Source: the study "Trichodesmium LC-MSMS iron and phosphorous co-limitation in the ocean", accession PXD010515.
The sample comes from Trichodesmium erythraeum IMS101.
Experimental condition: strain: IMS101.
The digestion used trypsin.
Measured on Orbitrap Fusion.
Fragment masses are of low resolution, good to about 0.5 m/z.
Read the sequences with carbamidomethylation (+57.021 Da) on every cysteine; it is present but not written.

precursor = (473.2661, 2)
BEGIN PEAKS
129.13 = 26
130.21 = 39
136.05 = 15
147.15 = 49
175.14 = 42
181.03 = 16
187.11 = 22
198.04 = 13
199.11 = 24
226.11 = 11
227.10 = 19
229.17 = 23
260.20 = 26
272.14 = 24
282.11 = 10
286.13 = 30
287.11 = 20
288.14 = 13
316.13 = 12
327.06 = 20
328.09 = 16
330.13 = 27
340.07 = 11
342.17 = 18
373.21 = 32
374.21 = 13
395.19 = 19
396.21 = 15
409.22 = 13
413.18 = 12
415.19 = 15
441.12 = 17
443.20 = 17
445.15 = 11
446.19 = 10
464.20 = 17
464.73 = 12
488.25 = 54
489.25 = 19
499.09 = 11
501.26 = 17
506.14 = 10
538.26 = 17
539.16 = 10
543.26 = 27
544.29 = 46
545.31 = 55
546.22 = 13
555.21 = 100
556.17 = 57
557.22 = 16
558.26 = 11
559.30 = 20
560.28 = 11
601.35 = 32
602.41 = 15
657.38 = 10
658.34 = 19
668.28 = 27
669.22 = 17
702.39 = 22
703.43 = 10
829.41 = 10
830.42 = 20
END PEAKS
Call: QDTLDLIK (0.99)
Modifications: none
Elemental formula: C41H72N10O15
Precursor error: -0.2 ppm
Explained intensity: 34%
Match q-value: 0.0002
Protein match: Periplasmic binding protein (Tery_3943, Q10XQ2)
Position in protein: 243-250
Observed mass: 944.518 Da
Labelled peaks:
BEGIN PEAKS
129.13 = 26 none
130.21 = 39 none
136.05 = 15 none
147.15 = 49 y1
175.14 = 42 none
181.03 = 16 none
187.11 = 22 none
198.04 = 13 none
199.11 = 24 none
226.11 = 11 b2-H2O
227.10 = 19 b2-NH3
229.17 = 23 none
260.20 = 26 y2
272.14 = 24 none
282.11 = 10 none
286.13 = 30 none
287.11 = 20 none
288.14 = 13 none
316.13 = 12 none
327.06 = 20 b3-H2O
328.09 = 16 none
330.13 = 27 none
340.07 = 11 none
342.17 = 18 none
373.21 = 32 y3
374.21 = 13 none
395.19 = 19 none
396.21 = 15 none
409.22 = 13 y7(2+)
413.18 = 12 none
415.19 = 15 none
441.12 = 17 b4-NH3
443.20 = 17 none
445.15 = 11 none
446.19 = 10 none
464.20 = 17 precursor-H2O(2+)
464.73 = 12 none
488.25 = 54 y4
489.25 = 19 y4+i
499.09 = 11 none
501.26 = 17 none
506.14 = 10 none
538.26 = 17 none
539.16 = 10 none
543.26 = 27 none
544.29 = 46 none
545.31 = 55 none
546.22 = 13 none
555.21 = 100 b5-H2O
556.17 = 57 none
557.22 = 16 none
558.26 = 11 none
559.30 = 20 none
560.28 = 11 none
601.35 = 32 y5
602.41 = 15 y5+i
657.38 = 10 none
658.34 = 19 none
668.28 = 27 b6-H2O
669.22 = 17 none
702.39 = 22 y6
703.43 = 10 y6+i
829.41 = 10 none
830.42 = 20 none
END PEAKS